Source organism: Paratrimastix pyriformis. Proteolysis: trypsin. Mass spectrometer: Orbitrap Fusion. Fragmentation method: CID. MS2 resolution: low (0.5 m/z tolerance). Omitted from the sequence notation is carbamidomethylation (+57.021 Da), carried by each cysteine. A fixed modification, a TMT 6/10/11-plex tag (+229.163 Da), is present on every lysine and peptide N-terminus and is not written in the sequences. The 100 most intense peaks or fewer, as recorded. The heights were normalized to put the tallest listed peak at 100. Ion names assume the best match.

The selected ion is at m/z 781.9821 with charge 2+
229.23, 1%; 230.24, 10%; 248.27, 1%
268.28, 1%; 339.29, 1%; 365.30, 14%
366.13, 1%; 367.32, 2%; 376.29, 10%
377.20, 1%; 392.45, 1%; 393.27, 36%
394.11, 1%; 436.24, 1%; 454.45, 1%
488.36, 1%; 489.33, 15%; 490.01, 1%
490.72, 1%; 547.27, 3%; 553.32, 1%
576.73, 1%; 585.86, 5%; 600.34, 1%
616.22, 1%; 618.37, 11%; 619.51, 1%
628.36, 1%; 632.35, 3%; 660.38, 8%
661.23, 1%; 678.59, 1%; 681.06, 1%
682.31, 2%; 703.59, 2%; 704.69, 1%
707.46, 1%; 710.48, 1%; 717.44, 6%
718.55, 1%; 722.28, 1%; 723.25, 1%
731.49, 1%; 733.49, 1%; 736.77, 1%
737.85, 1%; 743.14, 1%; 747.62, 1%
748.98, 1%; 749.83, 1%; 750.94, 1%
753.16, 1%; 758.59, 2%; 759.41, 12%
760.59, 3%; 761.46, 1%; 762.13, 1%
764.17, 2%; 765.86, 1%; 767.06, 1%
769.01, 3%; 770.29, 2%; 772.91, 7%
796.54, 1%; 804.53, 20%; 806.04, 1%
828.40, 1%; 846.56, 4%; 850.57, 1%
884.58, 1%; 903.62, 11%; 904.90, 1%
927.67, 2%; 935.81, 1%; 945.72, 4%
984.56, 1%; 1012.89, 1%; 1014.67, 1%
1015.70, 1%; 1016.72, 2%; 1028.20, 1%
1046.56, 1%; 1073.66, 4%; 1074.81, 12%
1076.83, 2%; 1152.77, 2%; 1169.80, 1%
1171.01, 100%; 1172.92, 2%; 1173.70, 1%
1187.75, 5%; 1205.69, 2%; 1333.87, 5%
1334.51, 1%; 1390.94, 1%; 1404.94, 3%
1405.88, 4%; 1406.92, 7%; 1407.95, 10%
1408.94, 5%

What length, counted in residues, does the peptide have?
10 amino acid residues.

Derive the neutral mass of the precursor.
1561.950 Da, calculated as (m/z − 1.00728) × 2.

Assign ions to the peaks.
393.27 is b1+, 804.53 is y5+, 489.33 is y2+, 365.30 is a1+, 759.41 is b5+, 1074.81 is b8+, 903.62 is y6+, 618.37 is y3+, 376.29 is y1+, 660.38 is b4+, 772.91 is precursor-H2O++, 717.44 is y4+, 1187.75 is b9+, 585.86 is y9++, 846.56 is b6+, 1073.66 is y8+, 945.72 is b7+, 632.35 is a4+, 547.27 is b3+, 760.59 is b5+ 13C, 1152.77 is y9-H2O+, 927.67 is b7-H2O+, 394.11 is b1+ 13C, 718.55 is y4+ 13C, 619.51 is y3+ 13C, 377.20 is y1+ 13C, 661.23 is b4+ 13C

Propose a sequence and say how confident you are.
YPGLVSVELK (confidence 99%)

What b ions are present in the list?
b1, b3, b4, b5, b6, b7, b8 and b9.

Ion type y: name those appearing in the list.
y1, y2, y3, y4, y5, y6, y8 and y9.

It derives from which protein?
RRM domain-containing protein (PAPYR_3030, A0ABQ8UNL8), residues 303 to 312.

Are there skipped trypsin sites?
The peptide contains none.